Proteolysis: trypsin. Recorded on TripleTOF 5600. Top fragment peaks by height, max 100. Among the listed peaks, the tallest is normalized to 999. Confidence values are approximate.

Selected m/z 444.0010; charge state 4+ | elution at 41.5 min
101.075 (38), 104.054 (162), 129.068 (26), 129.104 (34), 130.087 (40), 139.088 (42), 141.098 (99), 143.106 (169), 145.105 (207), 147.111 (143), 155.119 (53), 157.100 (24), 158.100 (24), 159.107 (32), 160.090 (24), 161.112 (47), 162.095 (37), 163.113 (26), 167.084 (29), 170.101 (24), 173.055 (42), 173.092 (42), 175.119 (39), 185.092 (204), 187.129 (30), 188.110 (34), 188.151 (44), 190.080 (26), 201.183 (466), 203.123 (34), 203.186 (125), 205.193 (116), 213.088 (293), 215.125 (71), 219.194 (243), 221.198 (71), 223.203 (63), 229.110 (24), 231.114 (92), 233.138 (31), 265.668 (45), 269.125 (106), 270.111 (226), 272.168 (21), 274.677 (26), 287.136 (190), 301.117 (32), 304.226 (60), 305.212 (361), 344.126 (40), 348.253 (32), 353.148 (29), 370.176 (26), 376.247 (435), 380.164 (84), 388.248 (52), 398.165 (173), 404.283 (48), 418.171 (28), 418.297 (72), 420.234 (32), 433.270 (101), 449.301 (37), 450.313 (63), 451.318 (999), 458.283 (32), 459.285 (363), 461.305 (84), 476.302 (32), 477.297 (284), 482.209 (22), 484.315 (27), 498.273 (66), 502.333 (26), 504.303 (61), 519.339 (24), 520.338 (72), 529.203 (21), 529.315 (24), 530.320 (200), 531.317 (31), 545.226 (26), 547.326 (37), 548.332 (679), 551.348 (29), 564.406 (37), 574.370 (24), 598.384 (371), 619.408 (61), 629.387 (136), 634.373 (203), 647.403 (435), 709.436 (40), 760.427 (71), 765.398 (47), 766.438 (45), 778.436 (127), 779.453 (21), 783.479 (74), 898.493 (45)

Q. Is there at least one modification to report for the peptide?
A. Yes, this peptide has an iTRAQ 8-plex tag on the N-terminus and an iTRAQ 8-plex tag on K11.

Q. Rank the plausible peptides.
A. [+304.2054]-ATAVMPDGQFK[+304.2054]
P(correct): 0.99

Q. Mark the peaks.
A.
451.318	y1
598.384	y2
898.493	y5
498.273	y6²⁺
376.247	b1
477.297	b2
548.332	b3
647.403	b4
778.436	b5
766.438	y4-NH3
459.285	b2-H2O
530.320	b3-H2O
629.387	b4-H2O
760.427	b5-H2O
348.253	a1
449.301	a2
520.338	a3
619.408	a4
173.055	internal-DG
173.092	internal-TA
185.092	internal-PD-CO
203.123	internal-VM-CO
213.088	internal-PD
231.114	internal-VM
344.126	internal-MPD
398.165	internal-PDGQ
104.054	M immonium
305.212	intact tag